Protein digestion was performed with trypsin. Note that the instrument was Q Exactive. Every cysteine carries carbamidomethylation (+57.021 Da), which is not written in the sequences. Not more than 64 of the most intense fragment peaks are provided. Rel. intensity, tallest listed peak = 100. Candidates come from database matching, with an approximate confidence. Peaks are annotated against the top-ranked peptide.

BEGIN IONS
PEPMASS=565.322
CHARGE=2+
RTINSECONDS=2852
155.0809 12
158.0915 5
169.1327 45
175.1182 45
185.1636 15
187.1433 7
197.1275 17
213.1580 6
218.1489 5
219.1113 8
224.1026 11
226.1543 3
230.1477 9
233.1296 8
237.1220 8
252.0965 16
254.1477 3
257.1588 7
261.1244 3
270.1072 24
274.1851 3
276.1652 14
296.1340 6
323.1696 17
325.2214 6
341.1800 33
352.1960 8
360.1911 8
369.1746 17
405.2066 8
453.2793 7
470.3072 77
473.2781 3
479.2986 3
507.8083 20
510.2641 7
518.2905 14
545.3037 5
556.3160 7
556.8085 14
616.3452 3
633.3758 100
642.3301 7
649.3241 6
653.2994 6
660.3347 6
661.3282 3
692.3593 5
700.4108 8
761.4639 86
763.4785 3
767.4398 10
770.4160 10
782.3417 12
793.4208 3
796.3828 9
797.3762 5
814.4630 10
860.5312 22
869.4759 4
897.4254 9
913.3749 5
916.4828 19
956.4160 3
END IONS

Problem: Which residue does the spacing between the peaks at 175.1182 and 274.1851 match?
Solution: The distance between the peaks is 99.0669, which fits the residue mass of valine (V), 99.0684.

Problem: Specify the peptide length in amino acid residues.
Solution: It contains 10 residues.

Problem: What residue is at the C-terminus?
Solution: That is arginine (R).

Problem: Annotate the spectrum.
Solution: 175.12 (y1 +R); 274.19 (y2 +V); 470.31 (y4 +PV); 633.38 (y5 +Y); 761.46 (y6 +K); 860.53 (y7 +V); 479.30 (y8++ +P); 507.81 (y9++ +G); 270.11 (b3 +DGP); 369.17 (b4 +V); 660.33 (b6 +KY); 158.09 (y1-NH3); 257.16 (y2-NH3); 453.28 (y4-NH3); 616.35 (y5-NH3); 252.10 (b3-H2O); 642.33 (b6-H2O); 341.18 (a4); 556.32 (parent-H2O++); 556.81 (parent-NH3++); 155.08 (int(GP)); 169.13 (int(PV-CO)); 197.13 (int(PV)); 233.13 (int(YP-CO)); 254.15 (int(GPV)); 261.12 (int(YP)); 325.22 (int(PVK)); 360.19 (int(YPV))

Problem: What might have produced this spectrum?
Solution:
  DGPVKYPVVR (confident)

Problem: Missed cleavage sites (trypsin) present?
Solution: 1 in total, after K5.

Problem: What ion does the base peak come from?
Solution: m/z 633.3758 is labelled y5, which refers to the last 5 residues (YPVVR), charge 1+.